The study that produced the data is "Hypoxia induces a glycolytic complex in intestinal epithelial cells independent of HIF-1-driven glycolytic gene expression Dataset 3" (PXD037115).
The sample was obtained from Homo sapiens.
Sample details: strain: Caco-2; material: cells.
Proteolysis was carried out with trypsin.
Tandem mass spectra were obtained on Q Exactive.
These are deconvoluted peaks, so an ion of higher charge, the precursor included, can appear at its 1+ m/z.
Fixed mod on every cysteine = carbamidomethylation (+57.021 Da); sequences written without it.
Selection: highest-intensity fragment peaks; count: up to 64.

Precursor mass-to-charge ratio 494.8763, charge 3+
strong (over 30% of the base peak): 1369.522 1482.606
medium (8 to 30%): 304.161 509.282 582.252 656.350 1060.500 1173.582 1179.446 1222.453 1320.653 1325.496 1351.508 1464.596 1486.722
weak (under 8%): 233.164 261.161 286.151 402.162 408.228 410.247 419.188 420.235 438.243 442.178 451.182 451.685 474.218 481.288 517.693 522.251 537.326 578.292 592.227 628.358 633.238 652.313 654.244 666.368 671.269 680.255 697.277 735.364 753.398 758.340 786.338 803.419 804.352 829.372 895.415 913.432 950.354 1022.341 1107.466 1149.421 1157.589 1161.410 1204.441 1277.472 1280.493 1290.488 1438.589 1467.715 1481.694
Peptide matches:
#1 IFTSIGEDYDER with a potassium ion in place of a proton (+37.956 Da); the site is not settled (90%)
Species: Homo sapiens | Observed mass: 1481.607 Da
Peak annotations: 233.164 a2, 261.161 b2, 286.151 y2-18, 304.161 y2, 402.162 y3-17, 419.188 y3, 517.693 y8^2+, 582.252 y4, 680.255 y5-17, 697.277 y5, 786.338 b7, 1179.446 b10, 1204.441 y10-18, 1222.453 y10, 1290.488 b11-18, 1351.508 y11-18, 1369.522 y11, 1482.606 parent